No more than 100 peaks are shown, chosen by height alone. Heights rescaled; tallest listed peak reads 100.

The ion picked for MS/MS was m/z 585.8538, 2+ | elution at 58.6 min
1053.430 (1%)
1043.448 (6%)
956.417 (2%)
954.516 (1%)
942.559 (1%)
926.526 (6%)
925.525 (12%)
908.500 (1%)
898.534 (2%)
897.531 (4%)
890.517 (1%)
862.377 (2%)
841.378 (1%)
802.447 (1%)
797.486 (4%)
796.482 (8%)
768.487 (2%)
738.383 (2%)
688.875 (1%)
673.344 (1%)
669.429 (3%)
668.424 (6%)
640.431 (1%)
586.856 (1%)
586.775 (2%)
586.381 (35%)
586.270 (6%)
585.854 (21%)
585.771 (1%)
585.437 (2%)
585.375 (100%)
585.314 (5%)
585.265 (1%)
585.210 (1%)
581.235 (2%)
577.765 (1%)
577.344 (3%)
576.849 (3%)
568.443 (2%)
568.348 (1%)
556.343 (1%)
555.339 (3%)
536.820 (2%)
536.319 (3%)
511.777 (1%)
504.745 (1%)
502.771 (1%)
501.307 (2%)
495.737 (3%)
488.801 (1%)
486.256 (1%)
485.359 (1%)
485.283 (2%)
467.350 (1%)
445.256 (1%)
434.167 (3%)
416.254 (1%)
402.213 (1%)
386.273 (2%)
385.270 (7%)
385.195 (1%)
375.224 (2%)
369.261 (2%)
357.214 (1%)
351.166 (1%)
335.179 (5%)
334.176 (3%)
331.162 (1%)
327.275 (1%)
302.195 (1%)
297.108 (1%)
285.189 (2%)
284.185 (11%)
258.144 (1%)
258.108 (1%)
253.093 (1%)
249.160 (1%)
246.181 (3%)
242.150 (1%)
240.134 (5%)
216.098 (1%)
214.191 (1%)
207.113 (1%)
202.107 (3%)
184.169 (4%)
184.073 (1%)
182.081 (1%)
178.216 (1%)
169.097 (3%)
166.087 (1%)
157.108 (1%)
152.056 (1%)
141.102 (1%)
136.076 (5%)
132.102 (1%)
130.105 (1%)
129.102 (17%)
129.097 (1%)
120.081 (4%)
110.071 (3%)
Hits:
  RIVWLQEKV	confident, 99%
Formula: C55H91N15O13 | Calculated monoisotopic mass: 1169.6921 Da | Precursor mass error: +0.8 ppm | Cleavages seen: 5 of 8 | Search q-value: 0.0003 | Protein: Thimet oligopeptidase (THOP1, P52888) | Order not fixed by the main ion series: R1-V3, K8-V9
Annotated peaks: 585.854 precursor²⁺, 925.525 b7, 796.482 b6, 668.424 b5, 926.526 b7 M+1, 797.486 b6 M+1, 897.531 a7, 246.181 y2, 576.849 precursor-H2O²⁺, 555.339 b4, 669.429 b5 M+1, 768.487 a6, 369.261 b3, 898.534 a7 M+1, 375.224 y3, 640.431 a5, 802.447 y6, 556.343 b4 M+1, 908.500 b7-NH3, 486.256 y4-NH3, 357.214 y3-H2O
Probably co-isolated: KSDLFFHDY/2 at m/z 586.28, with 182.081 y1, 297.108 y2, 331.162 b3, 434.167 y3, 581.235 y4, 738.383 b6, 956.417 y7, 1043.448 y8

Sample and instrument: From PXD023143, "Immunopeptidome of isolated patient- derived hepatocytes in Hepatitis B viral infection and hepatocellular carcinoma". Source organism: Homo sapiens. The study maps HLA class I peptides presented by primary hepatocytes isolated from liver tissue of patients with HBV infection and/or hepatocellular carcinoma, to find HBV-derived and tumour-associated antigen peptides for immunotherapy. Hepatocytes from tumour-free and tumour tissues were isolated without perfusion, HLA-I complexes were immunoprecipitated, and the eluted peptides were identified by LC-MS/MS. Sample conditions: extract: HLA-I bound peptides (immunoprecipitation). Digestion protocol: none (no protease). Acquired on Orbitrap Fusion Lumos with HCD.